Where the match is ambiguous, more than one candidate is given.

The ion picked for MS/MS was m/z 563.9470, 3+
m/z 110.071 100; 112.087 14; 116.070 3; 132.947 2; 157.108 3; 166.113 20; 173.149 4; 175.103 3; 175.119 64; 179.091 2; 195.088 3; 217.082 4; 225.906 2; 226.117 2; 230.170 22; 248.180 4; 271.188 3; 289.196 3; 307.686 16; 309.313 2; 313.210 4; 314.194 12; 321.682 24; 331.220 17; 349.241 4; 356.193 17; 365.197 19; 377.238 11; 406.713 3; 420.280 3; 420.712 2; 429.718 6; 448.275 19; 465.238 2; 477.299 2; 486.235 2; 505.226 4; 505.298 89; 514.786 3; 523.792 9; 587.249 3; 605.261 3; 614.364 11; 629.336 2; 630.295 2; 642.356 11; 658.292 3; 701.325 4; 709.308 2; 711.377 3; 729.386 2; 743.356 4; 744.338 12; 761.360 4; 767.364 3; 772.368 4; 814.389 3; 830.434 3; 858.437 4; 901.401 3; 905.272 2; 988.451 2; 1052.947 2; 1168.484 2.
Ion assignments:
y1 +R 175.119
y2 +R 331.220
y2^2 166.113
y8 761.360
b1 +[+229.1629]-F 377.238
b2 +A 448.275
b3 +G 505.298
b4 +H 642.356
b4^2 321.682
b5 +S 729.386
b5^2 365.197
b6 +E 858.437
b6^2 429.718
b7^2 +A 465.238
y1-H2O 157.108
y2-H2O 313.210
y2-NH3 314.194
y6-NH3 630.295
y8-H2O 743.356
y8-NH3 744.338
y9-H2O 814.389
b5-H2O 711.377
b5-H2O^2 356.193
b6-H2O^2 420.712
a1 349.241
a2 420.280
a3 477.299
a4 614.364
a6 830.434
int. GH 195.088
int. SE 217.082
imm. H 110.071
imm. R-NH3 112.087
intact tag 230.170
Leading candidate: [+229.1629]-FAGHSEAGGGSGDRR (prob. 99%)
Molecular formula: C66[13C]4H109N24[15N]O24
Calculated monoisotopic mass: 1688.8182 Da
Intensity explained: 83%
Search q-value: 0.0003
Protein: Serine/threonine-protein kinase PAK 4 (PAK4, O96013)
Protein's organism: Homo sapiens
Order not shown by the fragments: G8-D13

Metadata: The sample is from Homo sapiens. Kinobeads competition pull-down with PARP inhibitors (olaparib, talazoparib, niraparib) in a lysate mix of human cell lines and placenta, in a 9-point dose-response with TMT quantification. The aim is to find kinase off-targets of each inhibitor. The sample: material: lysate mix of HEK293, K-562, HepG2 cells and placenta; method: kinobeads pull-down, TMT labelled. The digestion used trypsin.